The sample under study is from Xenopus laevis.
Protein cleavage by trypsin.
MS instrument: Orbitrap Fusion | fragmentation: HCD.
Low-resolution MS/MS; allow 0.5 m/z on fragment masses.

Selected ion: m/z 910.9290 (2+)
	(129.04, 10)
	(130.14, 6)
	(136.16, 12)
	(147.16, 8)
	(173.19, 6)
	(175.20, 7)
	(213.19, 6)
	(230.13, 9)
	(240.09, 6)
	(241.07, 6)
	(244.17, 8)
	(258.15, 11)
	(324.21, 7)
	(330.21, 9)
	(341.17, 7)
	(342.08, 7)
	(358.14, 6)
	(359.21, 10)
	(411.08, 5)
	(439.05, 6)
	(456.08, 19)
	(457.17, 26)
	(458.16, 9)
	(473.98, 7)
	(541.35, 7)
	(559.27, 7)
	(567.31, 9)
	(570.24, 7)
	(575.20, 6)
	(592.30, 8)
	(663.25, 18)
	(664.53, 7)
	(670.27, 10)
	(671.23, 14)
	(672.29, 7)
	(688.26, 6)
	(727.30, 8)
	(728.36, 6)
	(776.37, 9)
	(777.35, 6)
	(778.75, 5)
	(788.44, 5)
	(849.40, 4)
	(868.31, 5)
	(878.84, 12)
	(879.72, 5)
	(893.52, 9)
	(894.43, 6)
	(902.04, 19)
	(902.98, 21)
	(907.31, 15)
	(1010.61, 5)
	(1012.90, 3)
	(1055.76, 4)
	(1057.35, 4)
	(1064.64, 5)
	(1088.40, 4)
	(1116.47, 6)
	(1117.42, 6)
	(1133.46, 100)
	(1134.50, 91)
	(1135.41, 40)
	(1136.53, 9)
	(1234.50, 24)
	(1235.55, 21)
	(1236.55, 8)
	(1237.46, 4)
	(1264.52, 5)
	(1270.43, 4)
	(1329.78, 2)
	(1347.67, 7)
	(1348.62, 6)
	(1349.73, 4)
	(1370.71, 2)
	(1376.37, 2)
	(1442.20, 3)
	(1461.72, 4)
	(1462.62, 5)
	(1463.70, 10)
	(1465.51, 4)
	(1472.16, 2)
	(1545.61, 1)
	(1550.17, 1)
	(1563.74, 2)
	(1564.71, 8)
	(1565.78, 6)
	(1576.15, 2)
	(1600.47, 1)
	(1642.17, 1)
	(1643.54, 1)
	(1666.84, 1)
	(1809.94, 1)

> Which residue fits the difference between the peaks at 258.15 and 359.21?
The separation is 101.06, consistent with threonine (T) at residue mass 101.05.

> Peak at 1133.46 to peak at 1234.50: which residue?
A gap of 101.04 fits threonine (T), residue mass 101.05.

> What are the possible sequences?
QETDLTPEMIASGSWR 99%

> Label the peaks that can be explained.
{"y1": 175.20, "a2": 230.13, "b2-18": 240.09, "b2": 258.15, "b3-18": 341.17, "b3-17": 342.08, "b3": 359.21, "b4-18": 456.08, "b4-17": 457.17, "b4-17 M+1": 458.16, "b4": 473.98, "a5": 559.27, "y10^2": 567.31, "b5-17": 570.24, "y5-17": 575.20, "y5": 592.30, "y6": 663.25, "b6-18": 670.27, "b6-17": 671.23, "b6-17 M+1": 672.29, "b6": 688.26, "y7": 776.37, "parent-18^2": 902.04, "y8": 907.31, "y10-17": 1116.47, "y10": 1133.46, "y10 M+1": 1134.50, "y11": 1234.50, "y11 M+1": 1235.55, "y12": 1347.67, "y12 M+1": 1348.62, "y13": 1462.62, "y14-18": 1545.61, "y14": 1563.74}